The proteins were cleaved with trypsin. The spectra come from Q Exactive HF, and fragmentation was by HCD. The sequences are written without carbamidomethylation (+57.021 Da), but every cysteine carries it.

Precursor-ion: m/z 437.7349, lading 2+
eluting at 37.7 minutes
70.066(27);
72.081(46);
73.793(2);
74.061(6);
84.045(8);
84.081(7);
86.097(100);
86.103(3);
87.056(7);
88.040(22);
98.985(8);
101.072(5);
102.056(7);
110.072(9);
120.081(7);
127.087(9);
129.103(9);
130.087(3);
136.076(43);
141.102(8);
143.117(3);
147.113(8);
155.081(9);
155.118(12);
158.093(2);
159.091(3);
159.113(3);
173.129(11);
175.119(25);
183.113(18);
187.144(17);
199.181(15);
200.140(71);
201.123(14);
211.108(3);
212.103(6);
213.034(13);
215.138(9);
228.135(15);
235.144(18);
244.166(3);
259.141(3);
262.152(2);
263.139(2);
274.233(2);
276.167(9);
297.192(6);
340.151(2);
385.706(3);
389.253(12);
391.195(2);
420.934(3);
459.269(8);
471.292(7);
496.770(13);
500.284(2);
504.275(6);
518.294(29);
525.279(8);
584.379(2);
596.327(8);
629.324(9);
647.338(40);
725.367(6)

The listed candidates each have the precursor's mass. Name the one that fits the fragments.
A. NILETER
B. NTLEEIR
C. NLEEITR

Answer: C
b and y ions matched: 3 for A, 1 for B and 6 for C.

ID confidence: 0.99
Fragment assignments: 175.119 -> y(1); 276.167 -> y(2); 389.253 -> y(3); 518.294 -> y(4); 647.338 -> y(5); 228.135 -> b(2); 158.093 -> y(1)-17; 259.141 -> y(2)-17; 500.284 -> y(4)-18; 629.324 -> y(5)-18; 211.108 -> b(2)-17; 340.151 -> b(3)-17; 87.056 -> a(1); 200.140 -> a(2); 187.144 -> int(IT-28); 215.138 -> int(IT); 74.061 -> immonium T; 84.045 -> immonium E-18; 86.097 -> immonium L/I; 102.056 -> immonium E